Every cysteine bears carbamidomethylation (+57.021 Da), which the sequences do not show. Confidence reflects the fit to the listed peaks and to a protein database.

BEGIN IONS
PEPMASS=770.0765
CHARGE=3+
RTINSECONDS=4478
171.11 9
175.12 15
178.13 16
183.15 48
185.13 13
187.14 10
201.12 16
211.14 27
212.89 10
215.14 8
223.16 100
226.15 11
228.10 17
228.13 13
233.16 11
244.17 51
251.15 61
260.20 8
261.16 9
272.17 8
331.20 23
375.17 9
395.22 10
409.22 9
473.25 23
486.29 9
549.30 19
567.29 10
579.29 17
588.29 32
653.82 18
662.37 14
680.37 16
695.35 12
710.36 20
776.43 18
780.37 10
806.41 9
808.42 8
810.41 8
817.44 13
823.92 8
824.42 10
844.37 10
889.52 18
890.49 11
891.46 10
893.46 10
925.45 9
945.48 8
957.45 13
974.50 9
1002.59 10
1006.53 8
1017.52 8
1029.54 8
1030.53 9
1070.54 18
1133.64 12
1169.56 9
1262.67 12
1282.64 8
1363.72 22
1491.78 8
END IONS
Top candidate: HITLNTHQTEMLLNIFASPK
Estimated probability: 0.99
Chemical formula: C103H166N28O30S
Precursor mass error: +1.4 ppm
Intensity explained: 61%
Bonds covered: 13 of 19
Precursor neutral mass: 2307.208 Da
Residues the ladder does not order: H1-I2, T3-T6, F16-A17, P19-K20
Annotation: 244.17 is y(2), 331.20 is y(3), 549.30 is y(5), 776.43 is y(7), 889.52 is y(8), 1002.59 is y(9), 1133.64 is y(10), 1262.67 is y(11), 1363.72 is y(12), 1491.78 is y(13), 1029.54 is y(18)++, 251.15 is b(2), 680.37 is b(6), 817.44 is b(7), 409.22 is b(7)++, 945.48 is b(8), 473.25 is b(8)++, 588.29 is b(10)++, 653.82 is b(11)++, 710.36 is b(12)++, 823.92 is b(14)++, 226.15 is y(2)-H2O, 806.41 is y(14)-NH3++, 662.37 is b(6)-H2O, 579.29 is b(10)-H2O++, 223.16 is a(2), 187.14 is internal IT-CO, 215.14 is internal IT, 228.13 is internal LN, 233.16 is internal IF-CO, 261.16 is internal IF, 824.42 is b(14)++ iso1

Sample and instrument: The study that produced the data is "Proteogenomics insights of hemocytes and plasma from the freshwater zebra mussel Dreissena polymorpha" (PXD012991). Organism of origin: Dreissena polymorpha. Proteolytic enzyme: trypsin. The data come from Q Exactive.